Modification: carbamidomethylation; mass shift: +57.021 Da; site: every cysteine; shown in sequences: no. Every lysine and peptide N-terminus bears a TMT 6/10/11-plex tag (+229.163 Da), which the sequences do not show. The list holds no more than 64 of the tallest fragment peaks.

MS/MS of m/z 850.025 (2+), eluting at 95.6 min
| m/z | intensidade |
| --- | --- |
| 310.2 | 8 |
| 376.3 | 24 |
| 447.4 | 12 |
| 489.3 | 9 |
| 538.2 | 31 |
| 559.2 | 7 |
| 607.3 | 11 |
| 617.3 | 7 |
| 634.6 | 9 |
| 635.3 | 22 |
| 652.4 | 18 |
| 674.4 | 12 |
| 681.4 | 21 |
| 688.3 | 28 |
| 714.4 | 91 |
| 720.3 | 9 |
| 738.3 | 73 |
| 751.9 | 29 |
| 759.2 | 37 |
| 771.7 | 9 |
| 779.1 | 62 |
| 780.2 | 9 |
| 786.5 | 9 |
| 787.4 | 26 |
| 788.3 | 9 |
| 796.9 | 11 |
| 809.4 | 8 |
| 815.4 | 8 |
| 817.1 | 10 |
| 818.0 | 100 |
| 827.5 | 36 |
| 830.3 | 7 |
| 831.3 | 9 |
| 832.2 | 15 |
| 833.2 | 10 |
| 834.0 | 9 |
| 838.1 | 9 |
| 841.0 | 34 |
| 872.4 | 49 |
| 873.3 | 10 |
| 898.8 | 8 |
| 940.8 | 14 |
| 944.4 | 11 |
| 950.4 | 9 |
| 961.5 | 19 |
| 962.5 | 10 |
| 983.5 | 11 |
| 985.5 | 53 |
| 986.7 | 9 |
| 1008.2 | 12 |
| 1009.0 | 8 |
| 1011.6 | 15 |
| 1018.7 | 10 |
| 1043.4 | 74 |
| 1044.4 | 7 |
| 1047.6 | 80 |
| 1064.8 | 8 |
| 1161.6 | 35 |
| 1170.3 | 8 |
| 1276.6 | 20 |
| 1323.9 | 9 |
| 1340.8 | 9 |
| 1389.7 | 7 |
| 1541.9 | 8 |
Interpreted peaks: {"y4+": 714.4, "b7+": 985.5, "b6+": 872.4, "b5+": 759.2, "y5+": 827.5, "precursor-H2O++": 841.0, "b4+": 688.3, "y1+": 376.3, "y7+": 1011.6, "b6+ M+1": 873.3, "y10+": 1340.8, "b7+ M+1": 986.7, "y2+": 489.3, "y5-H2O+": 809.4, "b3+": 559.2, "y3+": 617.3}
Plausible peptides:
1. ESLEAILPQLK (99%)
Modified residues: only the fixed ones
Theoretical neutral mass: 1698.0333 Da
Bond coverage: 9 of 10
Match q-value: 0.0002
Neutral mass: 1698.035 Da

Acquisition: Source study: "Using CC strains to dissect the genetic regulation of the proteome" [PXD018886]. Sample: Mus musculus. Conditions of this sample: material: liver; strain: Collaborative Cross inbred strains (mixed); mixed: 10 Collaborative Cross mice of both sexes plus pooled reference channel. Digestion: trypsin. The mass spectrometer used was Orbitrap Fusion Lumos, with CID as the fragmentation method. MS2 resolution: low (0.5 m/z tolerance).